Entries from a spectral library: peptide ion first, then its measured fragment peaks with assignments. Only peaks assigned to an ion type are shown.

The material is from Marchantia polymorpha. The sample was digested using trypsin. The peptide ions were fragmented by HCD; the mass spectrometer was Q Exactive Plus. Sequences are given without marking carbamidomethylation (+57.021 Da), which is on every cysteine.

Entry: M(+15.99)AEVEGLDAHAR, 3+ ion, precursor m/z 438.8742
```text
102.055[94.17] imm(E)
110.071[59.98] imm(H)
112.087[19.11] imm(R-NH3)
143.118[47.80] int. GL-CO
155.081[19.51] b(2)-CH4SO
171.112[22.13] int. GL
175.119[86.79] y(1)
191.084[61.86] a(2)
192.111[29.70] y(3)^2
201.086[21.11] int. AE
201.122[51.11] int. EV-CO
219.079[42.40] b(2)
227.629[42.74] y(4)^2
229.119[22.66] int. EV
246.155[40.45] y(2)
285.143[28.34] y(5)^2
370.194[24.47] y(7)^2
383.216[36.85] y(3)
417.541[48.80] p-CH4SO^3
425.711[57.66] y(8)-H2O^2
434.715[29.00] y(8)^2
454.252[57.09] y(4)
569.276[100.00] y(5)
739.381[67.52] y(7)
868.431[39.77] y(8)
```
Match confidence: 99%